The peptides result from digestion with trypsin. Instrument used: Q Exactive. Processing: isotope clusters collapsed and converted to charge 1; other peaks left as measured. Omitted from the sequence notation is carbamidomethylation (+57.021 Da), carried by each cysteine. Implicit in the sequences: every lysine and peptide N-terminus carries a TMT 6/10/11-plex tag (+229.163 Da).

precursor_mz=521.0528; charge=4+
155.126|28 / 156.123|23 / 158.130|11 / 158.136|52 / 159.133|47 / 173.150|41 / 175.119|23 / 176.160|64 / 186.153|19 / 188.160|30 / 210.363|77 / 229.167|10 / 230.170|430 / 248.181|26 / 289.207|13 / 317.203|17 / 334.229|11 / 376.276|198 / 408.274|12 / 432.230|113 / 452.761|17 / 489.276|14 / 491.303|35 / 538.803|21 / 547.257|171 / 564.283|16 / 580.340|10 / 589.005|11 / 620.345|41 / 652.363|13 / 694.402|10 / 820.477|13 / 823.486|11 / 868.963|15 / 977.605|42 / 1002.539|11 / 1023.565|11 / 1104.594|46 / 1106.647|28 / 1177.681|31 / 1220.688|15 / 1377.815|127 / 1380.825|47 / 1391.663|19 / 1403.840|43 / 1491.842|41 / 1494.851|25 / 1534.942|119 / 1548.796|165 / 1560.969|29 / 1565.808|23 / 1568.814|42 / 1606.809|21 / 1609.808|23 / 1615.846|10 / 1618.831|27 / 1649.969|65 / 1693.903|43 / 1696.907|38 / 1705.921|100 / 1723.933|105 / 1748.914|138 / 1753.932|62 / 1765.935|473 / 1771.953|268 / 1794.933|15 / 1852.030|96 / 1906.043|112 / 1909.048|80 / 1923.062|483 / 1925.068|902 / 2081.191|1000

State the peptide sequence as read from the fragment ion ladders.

Precursor at m/z 521.0528 and 4+, hence neutral mass 2080.182 Da.

y-ion series, C-terminus onward, starting at 19.018 (water plus a proton):
y1 376.276: +357.258 = K(+229.16)
y2 491.303: +115.027 = D
y3 620.345: +129.042 = E
y4 977.605: +357.260 = K(+229.16)
y5 1106.647: +129.042 = E
y6 1177.681: +71.034 = A
y7 1534.942: +357.261 = K(+229.16)
y8 1649.969: +115.027 = D
Interval from the last y ion to the full peptide (MH+): 431.22 = a gap consistent with D + S, after taking off the terminal +229.16

Reading from the N-terminal end, the b series starts at a proton (1.007):
b1 317.203: +316.196 = S with the terminal +229.16
b2 432.230: +115.027 = D
b3 547.257: +115.027 = D
b(n) 1104.594: +557.337 = a gap of unknown composition
b(n) 1705.921: +601.327 = a gap of unknown composition
Remaining mass between the last b ion and MH+ - H2O: 357.26 = K(+229.16)

Matched to SDDKAEKEDK, 2080.182 Da calc.

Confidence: firm
Fragment ions: y1 (376.276), y2 (491.303), y3 (620.345), y4 (977.605), y5 (1106.647), y6 (1177.681), y7 (1534.942), y8 (1649.969), y9(3+) (589.005), b1 (317.203), b2 (432.230), b3 (547.257), b4(2+) (452.761), b6 (1104.594), b9 (1705.921), y6-H2O(2+) (580.340), a1 (289.207), precursor(3+) (694.402), precursor (2081.191), cleaved tag (230.170)